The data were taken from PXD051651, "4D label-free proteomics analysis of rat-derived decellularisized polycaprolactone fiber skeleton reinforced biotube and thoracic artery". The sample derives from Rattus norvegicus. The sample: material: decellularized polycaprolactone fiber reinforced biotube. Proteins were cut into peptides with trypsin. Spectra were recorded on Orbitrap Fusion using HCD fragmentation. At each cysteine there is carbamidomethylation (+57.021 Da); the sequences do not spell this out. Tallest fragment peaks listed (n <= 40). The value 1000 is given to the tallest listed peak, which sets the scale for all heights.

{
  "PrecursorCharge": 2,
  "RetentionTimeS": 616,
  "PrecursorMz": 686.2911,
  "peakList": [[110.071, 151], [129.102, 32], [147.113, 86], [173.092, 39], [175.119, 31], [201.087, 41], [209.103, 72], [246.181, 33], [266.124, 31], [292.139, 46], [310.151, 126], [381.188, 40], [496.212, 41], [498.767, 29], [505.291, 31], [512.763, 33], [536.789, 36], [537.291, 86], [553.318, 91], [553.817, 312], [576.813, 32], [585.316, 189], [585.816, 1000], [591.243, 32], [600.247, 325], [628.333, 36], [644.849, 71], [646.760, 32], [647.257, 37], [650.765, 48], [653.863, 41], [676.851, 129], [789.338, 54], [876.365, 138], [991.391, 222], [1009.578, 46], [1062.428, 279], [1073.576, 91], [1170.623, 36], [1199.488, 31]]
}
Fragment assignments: 175.119 [y1 +R] | 789.338 [y6] | 876.365 [y7 +S] | 991.391 [y8 +D] | 1062.428 [y9 +A] | 1199.488 [y10 +H] | 600.247 [y10++] | 650.765 [y11++ +T] | 173.092 [b2 +AT] | 310.151 [b3 +H] | 381.188 [b4 +A] | 496.212 [b5 +D] | 591.243 [y10-H2O++] | 292.139 [b3-H2O] | 110.071 [imm(H)]
Candidate: ATHADSGSYFCR
Match probability: 0.99
Mods: only the fixed ones
Elemental formula: C57H82N18O20S
Theoretical neutral mass: 1370.5673 Da
Protein match: Low affinity immunoglobulin gamma Fc region receptor III-A (Fcgr3a, Q6XPU4)
Taxon: Rattus norvegicus
Observed mass: 1370.568 Da